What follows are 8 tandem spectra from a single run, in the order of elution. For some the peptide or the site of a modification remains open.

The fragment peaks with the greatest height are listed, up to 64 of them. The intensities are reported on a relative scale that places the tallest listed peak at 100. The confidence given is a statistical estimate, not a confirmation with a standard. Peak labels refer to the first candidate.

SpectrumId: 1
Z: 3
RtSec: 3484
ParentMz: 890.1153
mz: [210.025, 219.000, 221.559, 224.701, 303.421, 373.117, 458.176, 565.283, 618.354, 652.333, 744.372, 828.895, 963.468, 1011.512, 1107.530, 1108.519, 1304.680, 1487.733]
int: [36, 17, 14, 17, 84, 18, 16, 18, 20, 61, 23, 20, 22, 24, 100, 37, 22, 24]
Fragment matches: y6 (618.354) | y9 (963.468) | y11 (1107.530) | y13²⁺ (652.333) | y15 (1487.733) | y15²⁺ (744.372) | b10 (1011.512)
Interpretation: VANLETPANTPAPSPVGSTEDLSSGVR via the M+2 peak
Estimated confidence: tentative, 60%
Measured neutral mass: 2667.324 Da (M+2 peak)

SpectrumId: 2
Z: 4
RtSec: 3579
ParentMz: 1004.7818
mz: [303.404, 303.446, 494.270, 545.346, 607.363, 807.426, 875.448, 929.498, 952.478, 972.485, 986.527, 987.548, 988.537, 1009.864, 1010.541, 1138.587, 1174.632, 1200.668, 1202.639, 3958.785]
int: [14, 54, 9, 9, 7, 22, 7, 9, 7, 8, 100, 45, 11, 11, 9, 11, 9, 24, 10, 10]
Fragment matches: y5 (545.346) | y10 (986.527) | y12 (1200.668) | y27³⁺ (987.548) | b5 (494.270) | b6 (607.363) | b9 (952.478) | b27³⁺ (1009.864)
Interpretation: SGIVHIDETTEKC[+57.0215]QIVSVHKPGFHLTIPATGDVVTAR via the M+3 peak
Estimated confidence: tentative, 60%
Measured neutral mass: 4015.098 Da (M+3 peak)

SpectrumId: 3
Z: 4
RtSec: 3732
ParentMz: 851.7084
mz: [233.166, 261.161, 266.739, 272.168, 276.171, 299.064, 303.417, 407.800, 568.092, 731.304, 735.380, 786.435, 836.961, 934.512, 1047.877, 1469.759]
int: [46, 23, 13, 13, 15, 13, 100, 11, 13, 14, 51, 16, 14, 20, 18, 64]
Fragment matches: y2 (272.168) | y13 (1469.759) | y13²⁺ (735.380) | b2 (261.161) | a2 (233.166) | FK internal (276.171)
Interpretation: LFTAQNIM[+15.9949]RPQIQFKVPVDNSAQNPFKPR via the M+3 peak
Estimated confidence: tentative, 55%
Measured neutral mass: 3402.804 Da (M+3 peak)

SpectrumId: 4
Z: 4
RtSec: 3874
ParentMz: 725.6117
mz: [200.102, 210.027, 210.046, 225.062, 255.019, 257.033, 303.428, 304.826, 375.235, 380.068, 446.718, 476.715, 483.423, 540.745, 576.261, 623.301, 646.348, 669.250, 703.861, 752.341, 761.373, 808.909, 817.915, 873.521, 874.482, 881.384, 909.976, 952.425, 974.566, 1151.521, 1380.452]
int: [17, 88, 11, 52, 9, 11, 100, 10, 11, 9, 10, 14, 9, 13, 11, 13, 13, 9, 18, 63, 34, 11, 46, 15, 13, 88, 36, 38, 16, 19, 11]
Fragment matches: y3 (375.235) | y8 (873.521) | y9 (974.566) | y12²⁺ (646.348) | y13²⁺ (703.861) | y14²⁺ (761.373) | y15²⁺ (817.915) | y17²⁺ (909.976) | b5 (623.301) | b6 (752.341) | b7 (881.384) | b8 (952.425) | b8²⁺ (476.715) | b9²⁺ (540.745) | b10 (1151.521) | b10²⁺ (576.261) | y15-H2O²⁺ (808.909) | AQ internal (200.102)
Interpretation: RAMTYEEAQALIDDSTETGEIAKSLR via the M+1 peak
Estimated confidence: firm, 99%
Formula: C121H200N34O46S; Measured neutral mass: 2898.418 Da (M+1 peak)

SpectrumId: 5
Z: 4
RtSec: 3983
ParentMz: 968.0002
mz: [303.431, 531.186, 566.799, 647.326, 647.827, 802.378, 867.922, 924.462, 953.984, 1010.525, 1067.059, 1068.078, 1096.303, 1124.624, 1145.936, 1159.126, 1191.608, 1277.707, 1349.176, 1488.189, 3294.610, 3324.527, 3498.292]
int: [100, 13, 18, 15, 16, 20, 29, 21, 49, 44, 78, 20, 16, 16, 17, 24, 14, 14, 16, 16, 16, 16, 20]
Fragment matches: y10²⁺ (647.326) | y16²⁺ (953.984) | y17²⁺ (1010.525) | y18²⁺ (1067.059) | y20²⁺ (1159.126) | b16²⁺ (867.922) | b17²⁺ (924.462) | b15-H2O²⁺ (802.378) | y10²⁺+i (647.827)
Interpretation: ASHHMEHTLKGSYAAILIGNLITDNDQYETIVRR via the M+2 peak
Estimated confidence: tentative, 60%
Measured neutral mass: 3867.972 Da (M+2 peak)

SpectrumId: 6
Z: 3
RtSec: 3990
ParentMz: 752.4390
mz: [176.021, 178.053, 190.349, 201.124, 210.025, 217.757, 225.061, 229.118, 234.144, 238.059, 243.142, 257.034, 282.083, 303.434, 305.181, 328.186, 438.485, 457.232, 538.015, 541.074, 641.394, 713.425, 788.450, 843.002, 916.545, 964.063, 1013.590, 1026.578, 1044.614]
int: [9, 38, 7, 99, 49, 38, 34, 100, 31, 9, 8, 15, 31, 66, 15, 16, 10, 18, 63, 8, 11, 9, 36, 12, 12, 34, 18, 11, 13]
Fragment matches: y2 (234.144) | y3 (305.181) | y7 (788.450) | y8 (916.545) | y15²⁺ (843.002) | y17²⁺ (964.063) | y18²⁺ (1013.590) | b2 (229.118) | b3 (328.186) | b4 (457.232) | b9 (1026.578) | y13-NH3²⁺ (713.425) | a2 (201.124)
Interpretation: DLVEINKTLALQKLQELASK via the M+1 peak
Estimated confidence: firm, 99%
Formula: C100H176N26O32; Measured neutral mass: 2254.295 Da (M+1 peak)

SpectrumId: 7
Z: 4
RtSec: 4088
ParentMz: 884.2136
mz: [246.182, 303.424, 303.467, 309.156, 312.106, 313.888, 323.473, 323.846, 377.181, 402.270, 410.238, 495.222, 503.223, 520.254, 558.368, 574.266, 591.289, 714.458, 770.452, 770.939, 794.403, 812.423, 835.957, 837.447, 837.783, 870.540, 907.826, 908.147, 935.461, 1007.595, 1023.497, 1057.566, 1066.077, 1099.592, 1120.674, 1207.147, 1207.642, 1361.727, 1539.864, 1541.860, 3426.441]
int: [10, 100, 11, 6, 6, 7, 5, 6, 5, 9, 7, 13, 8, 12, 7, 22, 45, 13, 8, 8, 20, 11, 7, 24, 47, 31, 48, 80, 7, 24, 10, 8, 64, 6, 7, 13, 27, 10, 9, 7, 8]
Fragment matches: y2 (246.182) | y4 (402.270) | y6 (558.368) | y8 (714.458) | y10 (870.540) | y11 (1007.595) | y12 (1120.674) | y15 (1539.864) | y16²⁺ (835.957) | y20²⁺ (1066.077) | y23²⁺ (1207.147) | y24³⁺ (837.447) | y27³⁺ (907.826) | b9 (812.423) | b12 (1023.497) | y20-NH3²⁺ (1057.566) | b6-H2O (495.222) | b9-H2O (794.403) | PPN internal (309.156) | PGGPPN internal (520.254) | y24³⁺+i (837.783) | y23²⁺+i (1207.642)
Interpretation: SEAGPALSVPGGPPNAPSYLMYQQLHGVGVGVGVVK via the M+1 peak
Estimated confidence: good, 85%
Formula: C159H250N42O47S; Measured neutral mass: 3532.825 Da (M+1 peak)

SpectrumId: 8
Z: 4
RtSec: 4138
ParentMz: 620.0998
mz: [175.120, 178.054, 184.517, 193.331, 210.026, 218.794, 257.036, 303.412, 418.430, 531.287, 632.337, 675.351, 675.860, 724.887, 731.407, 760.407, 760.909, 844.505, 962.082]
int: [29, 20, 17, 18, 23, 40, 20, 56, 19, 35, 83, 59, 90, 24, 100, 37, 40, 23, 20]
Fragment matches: y1 (175.120) | y4 (531.287) | y5 (632.337) | y6 (731.407) | y7 (844.505) | b13²⁺ (675.351) | b14²⁺ (724.887) | b15²⁺ (760.407) | b15²⁺+i (760.909)
Interpretation: LALKHSLVGAEDDVALIVTDLQR via the M+1 peak
Estimated confidence: good, 90%
Formula: C109H186N30O35; Measured neutral mass: 2476.370 Da (M+1 peak)

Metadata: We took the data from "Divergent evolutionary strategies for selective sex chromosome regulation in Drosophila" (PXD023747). Sample species: Drosophila virilis. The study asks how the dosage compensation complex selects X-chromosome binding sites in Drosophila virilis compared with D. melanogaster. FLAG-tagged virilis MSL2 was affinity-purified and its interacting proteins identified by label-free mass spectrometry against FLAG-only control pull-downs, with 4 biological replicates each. Proteins were subjected to digestion with trypsin. Instrument: Q Exactive HF; fragmentation: HCD.